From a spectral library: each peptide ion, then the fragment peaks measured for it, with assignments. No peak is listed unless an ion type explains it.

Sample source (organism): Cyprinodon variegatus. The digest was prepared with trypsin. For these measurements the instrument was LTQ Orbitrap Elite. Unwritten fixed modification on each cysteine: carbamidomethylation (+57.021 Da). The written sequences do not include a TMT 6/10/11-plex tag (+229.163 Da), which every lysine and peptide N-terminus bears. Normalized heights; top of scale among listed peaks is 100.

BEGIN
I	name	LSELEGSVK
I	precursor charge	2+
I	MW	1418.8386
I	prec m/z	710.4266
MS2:
MZ: 230.170; intensity: 100; label: intact tag
MZ: 315.259; intensity: 16; label: a1
MZ: 343.254; intensity: 20; label: b1
MZ: 376.276; intensity: 25; label: y1
MZ: 402.290; intensity: 3; label: a2
MZ: 430.286; intensity: 12; label: b2
MZ: 475.343; intensity: 9; label: y2
MZ: 531.334; intensity: 11; label: a3
MZ: 559.329; intensity: 33; label: b3
MZ: 562.377; intensity: 5; label: y3
MZ: 619.397; intensity: 19; label: y4
MZ: 644.417; intensity: 5; label: a4
MZ: 672.414; intensity: 13; label: b4
MZ: 748.443; intensity: 13; label: y5
MZ: 773.459; intensity: 4; label: a5
MZ: 801.451; intensity: 12; label: b5
MZ: 858.477; intensity: 7; label: b6
MZ: 861.519; intensity: 6; label: y6
MZ: 917.510; intensity: 7; label: a7
MZ: 945.507; intensity: 9; label: b7
MZ: 1077.603; intensity: 11; label: y8
MZ: 1419.846; intensity: 59; label: prec
END
Confidence: confident, 99%

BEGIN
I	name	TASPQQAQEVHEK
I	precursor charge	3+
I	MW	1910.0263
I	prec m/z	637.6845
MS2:
MZ: 101.070; intensity: 13; label: Q immonium
MZ: 230.170; intensity: 49; label: intact tag
MZ: 321.692; intensity: 11; label: y3²⁺
MZ: 331.218; intensity: 9; label: b1
MZ: 376.276; intensity: 32; label: y1
MZ: 402.255; intensity: 24; label: b2
MZ: 461.294; intensity: 7; label: a3
MZ: 471.277; intensity: 14; label: b3-H2O
MZ: 489.287; intensity: 100; label: b3
MZ: 505.319; intensity: 45; label: y2
MZ: 642.379; intensity: 48; label: y3
MZ: 686.402; intensity: 13; label: a5
MZ: 714.400; intensity: 44; label: b5
MZ: 842.462; intensity: 11; label: b6
MZ: 913.498; intensity: 10; label: b7
END
Confidence: confident, 99%

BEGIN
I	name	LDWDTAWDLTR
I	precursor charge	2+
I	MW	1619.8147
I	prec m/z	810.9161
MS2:
MZ: 112.087; intensity: 5; label: R-NH3 immonium
MZ: 158.092; intensity: 18; label: y1-NH3
MZ: 175.119; intensity: 66; label: y1
MZ: 230.170; intensity: 100; label: intact tag
MZ: 259.140; intensity: 20; label: y2-NH3
MZ: 288.118; intensity: 6; label: int(DTA)
MZ: 315.258; intensity: 19; label: a1
MZ: 343.253; intensity: 18; label: b1
MZ: 389.251; intensity: 69; label: y3
MZ: 458.281; intensity: 58; label: b2
MZ: 504.278; intensity: 17; label: y4
MZ: 644.357; intensity: 12; label: b3
MZ: 759.385; intensity: 53; label: b4
MZ: 761.396; intensity: 13; label: y6
MZ: 844.428; intensity: 8; label: y7-H2O
MZ: 860.431; intensity: 24; label: b5
MZ: 862.447; intensity: 47; label: y7
MZ: 931.465; intensity: 22; label: b6
MZ: 1163.540; intensity: 31; label: y9
MZ: 1232.577; intensity: 16; label: b8
END
Confidence: confident, 99%